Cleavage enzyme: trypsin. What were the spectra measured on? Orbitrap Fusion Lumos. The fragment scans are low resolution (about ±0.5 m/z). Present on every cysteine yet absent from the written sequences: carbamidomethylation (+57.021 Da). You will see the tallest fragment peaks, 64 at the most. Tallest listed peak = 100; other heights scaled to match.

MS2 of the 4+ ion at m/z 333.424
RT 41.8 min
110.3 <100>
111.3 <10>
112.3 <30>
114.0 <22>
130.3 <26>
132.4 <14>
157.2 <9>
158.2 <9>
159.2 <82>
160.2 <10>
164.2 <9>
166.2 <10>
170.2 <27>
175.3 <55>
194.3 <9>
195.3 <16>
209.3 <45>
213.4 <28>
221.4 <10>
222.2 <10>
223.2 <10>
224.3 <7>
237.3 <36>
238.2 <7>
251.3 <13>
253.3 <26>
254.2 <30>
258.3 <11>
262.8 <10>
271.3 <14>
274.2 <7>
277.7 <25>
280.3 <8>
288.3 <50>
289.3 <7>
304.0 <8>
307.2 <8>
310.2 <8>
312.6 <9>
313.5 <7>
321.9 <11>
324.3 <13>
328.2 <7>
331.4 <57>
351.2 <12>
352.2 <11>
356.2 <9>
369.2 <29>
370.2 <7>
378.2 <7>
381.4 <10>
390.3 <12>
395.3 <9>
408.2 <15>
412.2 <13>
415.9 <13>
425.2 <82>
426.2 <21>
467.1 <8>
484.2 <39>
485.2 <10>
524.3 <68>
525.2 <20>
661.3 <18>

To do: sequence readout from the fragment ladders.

Given a precursor m/z of 333.424 and a charge of 4+, the neutral mass equals 1329.667 Da.

The y series goes from the C-terminus, and its starting value is water plus a proton (19.018):
y1 175.3: +156.3 = R
y2 288.3: +113.0 = L/I
y3 425.2: +136.9 = H
y4 524.3: +99.1 = V
y5 661.3: +137.0 = H
Going from the last y ion to the whole peptide (MH+): 669.4 = a stretch that the mass alone does not identify

b fragments, read from the N-terminus, starting with one proton (1.007):
b2 254.2: +253.2 = possibly P + R
b3 369.2: +115.0 = D
b4 484.2: +115.0 = D

Between the cleavages of b 484.2 and y 661.3, by the precursor mass: 186.2 = W

Together the steps give <253.2>DDWHVHLR, with each open stretch written as its mass. Leu and Ile weigh the same, so both are written L.

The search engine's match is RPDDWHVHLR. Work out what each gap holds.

RP accounts for the 253.2 gap (calc. 253.154).
Calculated mass 1329.669 Da; observed 1329.667 Da.

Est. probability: 0.99
Matched peaks:
H immonium: 110.3
W immonium: 159.2
y3: 425.2
y4: 524.3
y5^2+: 331.4
y1: 175.3
y2: 288.3
b4: 484.2
b2: 254.2
b3: 369.2
y3 13C: 426.2
y4 13C: 525.2
y5: 661.3
b3-H2O: 351.2
b4 13C: 485.2
b4-NH3: 467.1
b3 13C: 370.2